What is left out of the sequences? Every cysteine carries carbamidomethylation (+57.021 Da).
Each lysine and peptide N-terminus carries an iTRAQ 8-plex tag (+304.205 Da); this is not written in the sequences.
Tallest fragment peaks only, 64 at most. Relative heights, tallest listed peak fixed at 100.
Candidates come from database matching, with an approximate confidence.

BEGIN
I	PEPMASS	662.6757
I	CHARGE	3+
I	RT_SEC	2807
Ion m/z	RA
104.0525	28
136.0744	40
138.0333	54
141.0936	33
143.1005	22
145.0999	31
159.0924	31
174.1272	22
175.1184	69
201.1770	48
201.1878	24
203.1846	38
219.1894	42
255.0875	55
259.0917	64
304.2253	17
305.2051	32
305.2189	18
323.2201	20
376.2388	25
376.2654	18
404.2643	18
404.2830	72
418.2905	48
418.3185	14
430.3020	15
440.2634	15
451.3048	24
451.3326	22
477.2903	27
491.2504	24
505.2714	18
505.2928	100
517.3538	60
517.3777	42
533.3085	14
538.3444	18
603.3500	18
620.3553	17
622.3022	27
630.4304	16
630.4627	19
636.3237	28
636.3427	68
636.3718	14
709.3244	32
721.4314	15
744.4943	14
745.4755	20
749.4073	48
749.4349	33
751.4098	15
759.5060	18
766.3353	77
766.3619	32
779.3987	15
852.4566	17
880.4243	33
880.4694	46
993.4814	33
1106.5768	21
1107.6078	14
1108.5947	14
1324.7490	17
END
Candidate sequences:
1. AEMLMLNIGSMSTGAR (prob. 99%)
Mods: only the fixed ones
Formula: C75[13C]7H144N23[15N]O26S3
Theoretical neutral mass: 1985.0051 Da
Precursor mass error: +0.1 ppm
Explained intensity: 26%
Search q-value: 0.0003
Protein's organism: Arachis hypogaea
Measured neutral mass: 1985.005 Da
Stretches of unproven order: A1-E2, N7-I8, S12-A15
Peak assignments: 104.0525 = immonium M | 175.1184 = y1 | 477.2903 = a2 | 491.2504 = y5 | 505.2928 = b2 | 622.3022 = y6 | 636.3237 = b3 | 709.3244 = y7 | 749.4073 = b4 | 766.3619 = y8 | 880.4694 = b5 | 993.4814 = y10 | 1106.5768 = y11

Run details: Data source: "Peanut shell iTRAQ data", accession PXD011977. The sample material stems from Arachis hypogaea. Recorded for this sample: run type: fraction series; material: shell; extract: high-pH reversed-phase peptide fraction; itraq channels: mixed treatment conditions. The peptides result from digestion with trypsin. The data come from TripleTOF 5600.